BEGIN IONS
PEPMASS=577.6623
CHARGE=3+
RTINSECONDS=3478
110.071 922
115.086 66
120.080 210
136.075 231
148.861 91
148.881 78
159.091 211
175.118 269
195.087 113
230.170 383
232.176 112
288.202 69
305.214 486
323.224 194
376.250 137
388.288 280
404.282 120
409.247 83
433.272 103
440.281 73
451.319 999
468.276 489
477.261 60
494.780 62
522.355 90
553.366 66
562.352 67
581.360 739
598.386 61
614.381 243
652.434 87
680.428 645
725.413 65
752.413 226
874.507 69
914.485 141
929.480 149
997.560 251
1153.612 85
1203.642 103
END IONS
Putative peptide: [TMTpro]-YLVHGNEYK[TMTpro]
P(correct): 99%
Not ruled out: none
Modified residues: a TMTpro tag on the N-terminus and a TMTpro tag on K9
Molecular formula: C68[13C]14H125N15[15N]4O21
Theoretical neutral mass: 1729.9649 Da
Error: +0.1 ppm
Explained intensity: 62%
Cleavages seen: 8 of 8
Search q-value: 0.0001
Observed mass: 1729.965 Da
Stretches of unproven order: none
Peak assignments:
- 451.32: y1
- 614.38: y2
- 914.49: y5
- 468.28: b1
- 581.36: b2
- 680.43: b3
- 409.25: b4^2
- 874.51: b5
- 494.78: b6^2
- 725.41: y3-H2O
- 440.28: a1
- 553.37: a2
- 652.43: a3
- 195.09: internal HG
- 110.07: immonium H
- 136.08: immonium Y
- 305.21: tag ion

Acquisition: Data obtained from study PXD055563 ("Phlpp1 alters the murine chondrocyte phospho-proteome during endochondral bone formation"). Organism: Mus musculus. Sample conditions: material: chondrocytes; extract: total protein (unenriched); fraction: 11. Proteins were cut into peptides with trypsin. The instrument was Orbitrap Fusion Lumos.